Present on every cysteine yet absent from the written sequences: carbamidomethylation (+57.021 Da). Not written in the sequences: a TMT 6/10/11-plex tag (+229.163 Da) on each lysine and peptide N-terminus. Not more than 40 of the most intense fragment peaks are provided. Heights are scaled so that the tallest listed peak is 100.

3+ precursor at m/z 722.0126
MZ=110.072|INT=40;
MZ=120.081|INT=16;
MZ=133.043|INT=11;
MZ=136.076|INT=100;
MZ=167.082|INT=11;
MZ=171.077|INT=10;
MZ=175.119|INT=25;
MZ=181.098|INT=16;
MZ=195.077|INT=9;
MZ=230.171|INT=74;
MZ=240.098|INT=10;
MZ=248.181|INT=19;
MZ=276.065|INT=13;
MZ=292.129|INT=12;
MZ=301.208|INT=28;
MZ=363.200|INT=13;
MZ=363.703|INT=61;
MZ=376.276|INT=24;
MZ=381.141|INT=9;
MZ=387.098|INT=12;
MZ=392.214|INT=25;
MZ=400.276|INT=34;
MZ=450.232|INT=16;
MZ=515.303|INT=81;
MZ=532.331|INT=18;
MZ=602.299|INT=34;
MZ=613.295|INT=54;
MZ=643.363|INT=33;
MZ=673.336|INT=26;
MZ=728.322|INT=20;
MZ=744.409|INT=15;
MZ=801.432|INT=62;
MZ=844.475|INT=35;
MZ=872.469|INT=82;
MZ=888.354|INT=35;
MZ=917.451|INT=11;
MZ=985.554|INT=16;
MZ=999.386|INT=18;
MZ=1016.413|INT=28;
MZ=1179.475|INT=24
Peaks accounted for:
175.119  y1
363.200  y3
450.232  y4
613.295  y5
728.322  y6
888.354  y7
1016.413  y8
1179.475  y9
301.208  b1
400.276  b2
515.303  b3
643.363  b4
744.409  b5
801.432  b6
872.469  b7
985.554  b8
999.386  y8-NH3
844.475  a7
276.065  int. CD
292.129  int. YQ
133.043  Imm-C(cam)
136.076  Imm-Y
230.171  cleaved tag
Putative peptide: AVN(deam)QTGALYQCDYSTSR (98%)
Calculated mass: 2163.0105 Da
Matched intensity: 70%
Bonds covered: 15 of 16
From protein: Integrin alpha-M (Itgam, P05555)
Protein positions: 56-72
Organism: Mus musculus
Order taken from the database: T15-S16

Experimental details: The sample originates from Mus musculus.